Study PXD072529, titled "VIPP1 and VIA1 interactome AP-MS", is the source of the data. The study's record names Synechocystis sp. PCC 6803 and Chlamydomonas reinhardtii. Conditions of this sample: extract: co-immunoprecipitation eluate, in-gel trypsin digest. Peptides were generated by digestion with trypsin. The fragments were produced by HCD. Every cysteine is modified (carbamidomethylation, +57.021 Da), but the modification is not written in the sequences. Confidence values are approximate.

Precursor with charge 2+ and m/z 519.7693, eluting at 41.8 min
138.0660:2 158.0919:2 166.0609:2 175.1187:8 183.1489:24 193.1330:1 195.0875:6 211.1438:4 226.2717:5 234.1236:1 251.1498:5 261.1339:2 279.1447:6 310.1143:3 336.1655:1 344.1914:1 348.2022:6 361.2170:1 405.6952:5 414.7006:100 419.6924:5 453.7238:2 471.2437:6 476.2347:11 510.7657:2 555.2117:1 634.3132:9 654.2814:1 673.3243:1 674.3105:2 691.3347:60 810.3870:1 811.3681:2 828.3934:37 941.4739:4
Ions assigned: y1 +R (175.1187); y3 +SV (361.2170); y6 +DGT (634.3132); y7 +G (691.3347); y8 +H (828.3934); y8(2+) (414.7006); y9 +I (941.4739); y9(2+) (471.2437); b2 +PI (211.1438); b3 +H (348.2022); y1-NH3 (158.0919); y3-NH3 (344.1914); y7-H2O (673.3243); y7-NH3 (674.3105); y8-H2O (810.3870); y8-NH3 (811.3681); y8-H2O(2+) (405.6952); b2-H2O (193.1330); a2 (183.1489); prec-H2O(2+) (510.7657); internal-HG (195.0875); internal-IH (251.1498); internal-HGD (310.1143)
Interpretation: PIHGDGTSVR
Certainty: 99%
Mass error: -1.3 ppm | Intensity explained: 88% | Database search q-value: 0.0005 | Protein match: NAD(P)-binding domain-containing protein (CHLRE_02g083800v5, A0A2K3E0N9) | Position in protein: 225-234 | Taxon: Chlamydomonas reinhardtii | Observed mass: 1037.524 Da | Termini: one end was not made by the enzyme | Order not shown by the fragments: D5-T7, S8-V9